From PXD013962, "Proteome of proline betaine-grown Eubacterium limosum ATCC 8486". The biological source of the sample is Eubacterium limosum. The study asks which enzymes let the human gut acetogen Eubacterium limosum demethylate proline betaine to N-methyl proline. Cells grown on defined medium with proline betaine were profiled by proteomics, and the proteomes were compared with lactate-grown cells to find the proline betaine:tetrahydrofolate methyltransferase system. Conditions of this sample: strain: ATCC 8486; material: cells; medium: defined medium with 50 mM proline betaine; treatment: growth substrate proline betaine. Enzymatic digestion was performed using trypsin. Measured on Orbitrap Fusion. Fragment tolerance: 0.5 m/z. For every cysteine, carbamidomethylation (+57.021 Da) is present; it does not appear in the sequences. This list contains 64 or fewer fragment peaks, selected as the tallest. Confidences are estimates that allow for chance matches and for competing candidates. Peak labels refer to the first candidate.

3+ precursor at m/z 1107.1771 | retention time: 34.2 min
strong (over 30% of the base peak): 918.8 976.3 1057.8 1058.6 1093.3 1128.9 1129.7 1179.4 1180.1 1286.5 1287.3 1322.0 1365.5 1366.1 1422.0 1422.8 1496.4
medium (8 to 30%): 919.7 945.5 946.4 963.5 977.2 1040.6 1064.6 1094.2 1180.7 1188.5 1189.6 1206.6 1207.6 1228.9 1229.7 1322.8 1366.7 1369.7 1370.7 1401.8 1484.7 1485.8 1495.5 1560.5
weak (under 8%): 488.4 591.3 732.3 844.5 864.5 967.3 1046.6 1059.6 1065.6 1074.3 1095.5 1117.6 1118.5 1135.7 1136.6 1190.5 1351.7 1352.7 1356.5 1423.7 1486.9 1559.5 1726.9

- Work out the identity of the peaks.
  591.3 is b5 | 732.3 is b7-NH3 | 864.5 is b8 | 918.8 is y17^2 | 945.5 is b9-H2O | 963.5 is b9 or y9-NH3 | 976.3 is y18^2 | 1040.6 is y29^3 | 1046.6 is b10-H2O | 1057.8 is y19^2 | 1064.6 is b10 | 1065.6 is b10 M+1 | 1093.3 is y20^2 | 1095.5 is y10 | 1117.6 is b11-H2O | 1118.5 is b11-NH3 | 1128.9 is y21^2 | 1135.7 is b11 | 1136.6 is b11 M+1 | 1179.4 is y22^2 | 1188.5 is b12-H2O | 1206.6 is b12 | 1207.6 is b12 M+1 | 1228.9 is y23^2 | 1286.5 is y24^2 | 1322.0 is y25^2 | 1351.7 is b13-H2O | 1352.7 is b13-NH3 | 1365.5 is b25^2 or y26^2 | 1369.7 is b13 | 1422.0 is y27^2 | 1484.7 is b14 | 1485.8 is b14 M+1 | 1495.5 is y28^2

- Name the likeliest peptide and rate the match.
  NSEFLSADVTAAYDPNFSGTHDLYNAPFAGK
Match probability: 0.99
Not ruled out: none close

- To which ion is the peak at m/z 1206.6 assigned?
  m/z 1206.6 is due to b12, that is, the first 12 residues (NSEFLSADVTAA), charge 1+.

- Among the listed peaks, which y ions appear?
  y10, y17, y18, y19, y20, y21, y22, y23, y24, y25, y27, y28 and y29.

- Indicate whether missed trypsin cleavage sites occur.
  It has none.

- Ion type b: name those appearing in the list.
  b5, b8, b10, b11, b12, b13 and b14.